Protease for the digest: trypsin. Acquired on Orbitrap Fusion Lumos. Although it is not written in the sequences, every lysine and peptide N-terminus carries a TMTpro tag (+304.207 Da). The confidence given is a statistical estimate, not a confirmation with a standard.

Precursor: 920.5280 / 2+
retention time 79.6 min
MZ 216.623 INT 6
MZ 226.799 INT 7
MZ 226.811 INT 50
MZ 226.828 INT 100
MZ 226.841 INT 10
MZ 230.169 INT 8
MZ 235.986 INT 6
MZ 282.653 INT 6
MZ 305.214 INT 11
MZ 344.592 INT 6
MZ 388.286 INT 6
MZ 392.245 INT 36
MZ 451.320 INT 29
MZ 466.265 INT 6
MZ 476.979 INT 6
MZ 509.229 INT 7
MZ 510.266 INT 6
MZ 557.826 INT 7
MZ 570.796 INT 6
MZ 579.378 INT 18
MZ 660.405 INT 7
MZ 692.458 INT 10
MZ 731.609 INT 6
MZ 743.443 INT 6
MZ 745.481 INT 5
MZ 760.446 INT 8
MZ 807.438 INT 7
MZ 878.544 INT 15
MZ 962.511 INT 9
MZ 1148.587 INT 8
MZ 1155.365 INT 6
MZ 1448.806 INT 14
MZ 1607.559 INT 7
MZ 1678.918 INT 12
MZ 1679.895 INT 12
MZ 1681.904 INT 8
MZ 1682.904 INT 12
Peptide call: SPGTLSDWLQK
Estimated confidence: confident
Elemental formula: C71[13C]14H136N16[15N]4O24 | Matched intensity: 32% | Backbone bonds with an ion: 6 of 10
Peak assignments: cleaved tag = 305.214, b1 = 392.245, y1 = 451.320, y2 = 579.378, y3 = 692.458, b5 = 760.446, y4 = 878.544, b7 = 962.511, b8 = 1148.587, y10 = 1448.806